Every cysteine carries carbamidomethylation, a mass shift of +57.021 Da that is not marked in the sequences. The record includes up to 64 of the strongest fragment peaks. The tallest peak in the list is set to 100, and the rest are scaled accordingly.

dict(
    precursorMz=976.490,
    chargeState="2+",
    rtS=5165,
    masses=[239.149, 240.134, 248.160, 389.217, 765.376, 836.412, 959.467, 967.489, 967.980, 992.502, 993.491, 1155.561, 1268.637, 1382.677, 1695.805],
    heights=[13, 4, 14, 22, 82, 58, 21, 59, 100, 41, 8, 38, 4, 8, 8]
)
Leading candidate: QKANQNLYGVAPYQETK (0.90)
Mods: none
Monoisotopic mass: 1950.9799 Da
Intensity explained: 89%
Bonds covered: 8 of 16
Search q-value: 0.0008
Organism: Pseudomonas putida
Measured neutral mass: 1950.965 Da
Residues the ladder does not order: Q1-K2, A3-Q5, G9-V10, P12-E15, T16-K17
Explained peaks: parent-NH3^2 (967.980), y6 (765.376), parent-H2O^2 (967.489), y7 (836.412), y9 (992.502), y10 (1155.561), y2 (248.160), b2-H2O (239.149), y12 (1382.677), y15 (1695.805), b2-NH3 (240.134), y11 (1268.637)

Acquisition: Species sampled: Pseudomonas putida KT2440. Experimental condition: strain: PaW85 (KT2440 isogenic); material: whole cells; genotype: wild type; medium: M9 glucose + casamino acids; time: mid-log phase. The proteins were cleaved with trypsin. For these measurements the instrument was LTQ Orbitrap XL.